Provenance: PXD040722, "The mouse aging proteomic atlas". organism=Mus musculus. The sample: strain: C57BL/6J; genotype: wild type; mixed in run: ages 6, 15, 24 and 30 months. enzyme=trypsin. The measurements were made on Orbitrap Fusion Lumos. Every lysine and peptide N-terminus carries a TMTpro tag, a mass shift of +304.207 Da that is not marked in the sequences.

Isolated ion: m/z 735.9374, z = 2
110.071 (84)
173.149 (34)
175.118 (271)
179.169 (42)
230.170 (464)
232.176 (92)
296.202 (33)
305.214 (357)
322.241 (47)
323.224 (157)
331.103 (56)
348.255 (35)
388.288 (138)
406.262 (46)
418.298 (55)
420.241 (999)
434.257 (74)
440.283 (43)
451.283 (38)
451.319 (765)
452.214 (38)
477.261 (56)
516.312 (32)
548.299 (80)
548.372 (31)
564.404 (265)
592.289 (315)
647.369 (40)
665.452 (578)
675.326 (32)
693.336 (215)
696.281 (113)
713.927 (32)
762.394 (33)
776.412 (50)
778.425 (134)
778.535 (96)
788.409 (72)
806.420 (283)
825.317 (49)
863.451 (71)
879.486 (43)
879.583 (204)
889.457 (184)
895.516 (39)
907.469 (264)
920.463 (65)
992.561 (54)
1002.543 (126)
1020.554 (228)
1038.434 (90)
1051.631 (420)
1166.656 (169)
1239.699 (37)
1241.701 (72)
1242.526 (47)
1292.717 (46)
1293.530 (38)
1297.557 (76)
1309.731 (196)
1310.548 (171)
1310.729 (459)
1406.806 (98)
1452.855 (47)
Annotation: 305.214 is whole tag; 420.241 is b1+; 451.319 is y1+; 477.261 is b2+; 564.404 is y2+; 592.289 is b3+; 665.452 is y3+; 675.326 is b4-H2O+; 693.336 is b4+; 778.425 is a5+; 778.535 is y4+; 788.409 is b5-H2O+; 806.420 is b5+; 879.583 is y5+; 889.457 is b6-H2O+; 907.469 is b6+; 992.561 is a7+; 1002.543 is b7-H2O+; 1020.554 is b7+; 1051.631 is y7+
Interpretation: N(+0.98)GDTITIK (confidence 0.99)
PTMs: deamidation on N1; Precursor mass error: +1.1 ppm; Matched intensity: 59%; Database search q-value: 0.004; Organism: Mus musculus; Order not shown by the fragments: none